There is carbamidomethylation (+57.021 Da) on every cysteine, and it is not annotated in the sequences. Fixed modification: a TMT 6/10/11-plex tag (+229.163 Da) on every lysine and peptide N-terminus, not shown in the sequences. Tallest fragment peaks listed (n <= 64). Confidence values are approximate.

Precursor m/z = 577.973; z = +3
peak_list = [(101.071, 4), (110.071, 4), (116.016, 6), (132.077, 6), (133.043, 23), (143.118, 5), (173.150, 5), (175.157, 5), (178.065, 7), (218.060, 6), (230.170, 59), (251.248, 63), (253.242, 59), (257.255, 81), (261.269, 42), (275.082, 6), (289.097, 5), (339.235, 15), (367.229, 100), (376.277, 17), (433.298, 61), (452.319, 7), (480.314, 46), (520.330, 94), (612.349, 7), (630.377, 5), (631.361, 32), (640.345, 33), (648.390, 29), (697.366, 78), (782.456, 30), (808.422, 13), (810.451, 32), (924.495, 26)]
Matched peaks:
mz,ion
376.277,y1 +K
433.298,y2 +G
520.330,y3 +S
648.390,y4 +Q
808.422,y5 +C
367.229,b1 +H
480.314,b2 +I
640.345,b3 +C
697.366,b4 +G
810.451,b5 +L
924.495,b6 +N
630.377,y4-H2O
631.361,y4-NH3
339.235,a1
452.319,a2
612.349,a3
782.456,a5
218.060,int(CG)
275.082,int(NC)
289.097,int(CQ)
101.071,Imm-Q
110.071,Imm-H
133.043,Imm-C(cam)
230.170,intact tag
Possible peptides:
1. HICGLNCQSGK [99%]
Modified residues: only the fixed ones
Elemental formula: C66[13C]8H124N20[15N]2O21S2
Calculated mass: 1730.8962 Da
Matched intensity: 72%
Backbone bonds with an ion: 10 of 10
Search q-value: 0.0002
Source protein: Laminin G domain-containing protein (MGAL_10B092396A, A0A8B6CD52)
Observed mass: 1730.897 Da

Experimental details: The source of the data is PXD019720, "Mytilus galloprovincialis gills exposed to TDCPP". The sample derives from Mytilus galloprovincialis. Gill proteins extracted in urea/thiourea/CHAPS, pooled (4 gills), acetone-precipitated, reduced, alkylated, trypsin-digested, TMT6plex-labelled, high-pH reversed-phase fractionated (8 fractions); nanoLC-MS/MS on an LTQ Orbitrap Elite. Experimental condition: run type: fraction series; material: gills; mixed conditions: control, solvent control (acetone) and TDCPP 10 µg/L at 7 and 28 days; extract: high pH reversed-phase peptide fraction; fraction: fraction 6. Digest: trypsin. Spectrometer: LTQ Orbitrap Elite.